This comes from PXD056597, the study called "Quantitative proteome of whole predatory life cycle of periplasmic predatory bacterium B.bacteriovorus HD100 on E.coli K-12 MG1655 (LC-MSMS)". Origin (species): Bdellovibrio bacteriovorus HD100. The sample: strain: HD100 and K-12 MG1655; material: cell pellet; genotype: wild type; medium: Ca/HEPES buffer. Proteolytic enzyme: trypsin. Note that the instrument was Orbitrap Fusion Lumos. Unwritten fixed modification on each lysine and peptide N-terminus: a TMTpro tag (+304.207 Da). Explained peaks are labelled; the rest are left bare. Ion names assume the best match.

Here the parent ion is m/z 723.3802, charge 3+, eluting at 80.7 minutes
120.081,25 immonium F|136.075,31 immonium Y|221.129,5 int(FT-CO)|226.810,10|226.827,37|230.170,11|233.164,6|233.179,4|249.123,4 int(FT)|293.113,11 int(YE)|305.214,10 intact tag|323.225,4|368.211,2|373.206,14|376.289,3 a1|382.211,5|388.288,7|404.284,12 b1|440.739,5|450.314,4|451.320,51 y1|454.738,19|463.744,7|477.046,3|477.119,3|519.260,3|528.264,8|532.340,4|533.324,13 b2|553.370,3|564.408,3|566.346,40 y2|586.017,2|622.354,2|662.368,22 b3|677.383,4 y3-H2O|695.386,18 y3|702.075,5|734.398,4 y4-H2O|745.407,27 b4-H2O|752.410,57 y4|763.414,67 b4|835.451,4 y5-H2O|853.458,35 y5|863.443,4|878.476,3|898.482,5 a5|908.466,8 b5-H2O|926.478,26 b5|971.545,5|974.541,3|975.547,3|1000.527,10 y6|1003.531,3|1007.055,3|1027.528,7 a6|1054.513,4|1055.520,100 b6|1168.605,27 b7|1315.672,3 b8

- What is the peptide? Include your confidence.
  VEETYELFTGEDK, 99%